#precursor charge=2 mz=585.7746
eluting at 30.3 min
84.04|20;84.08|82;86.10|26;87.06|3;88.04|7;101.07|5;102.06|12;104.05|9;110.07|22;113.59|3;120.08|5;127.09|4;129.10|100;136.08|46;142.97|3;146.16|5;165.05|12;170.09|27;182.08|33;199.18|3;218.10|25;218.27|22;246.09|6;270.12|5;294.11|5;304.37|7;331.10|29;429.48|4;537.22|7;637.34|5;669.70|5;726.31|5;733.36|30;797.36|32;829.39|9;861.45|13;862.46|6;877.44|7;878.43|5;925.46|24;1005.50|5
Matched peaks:
- y2 +QM[Oxidation], 294.11
- y6, 797.36
- y7 +K, 925.46
- b2 +NM, 246.09
- b7, 877.44
- b8 +Q, 1005.50
- y6-CH4SO, 733.36
- a1, 87.06
- a2, 218.10
- Imm-E-H2O, 84.04
- Imm-K-NH3, 84.08
- Imm-Q, 101.07
- Imm-E, 102.06
- Imm-M, 104.05
- Imm-F, 120.08
Best match: NMKARFEQM[Oxidation] [99%]
Formula: C48H79N15O15S2
Error: +2.1 ppm
Cleavages seen: 4 of 8
Source protein: Nexilin (NEXN, Q0ZGT2)
Protein positions: 512-520
Protein's organism: Homo sapiens
Neutral mass: 1169.535 Da

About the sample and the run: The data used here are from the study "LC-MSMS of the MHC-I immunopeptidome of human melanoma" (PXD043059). The sample was sourced from Homo sapiens. Sample details: extract: MHC class I immunoprecipitated peptides. Peptides analyzed as is, no protease digest. These spectra were measured on orbitrap.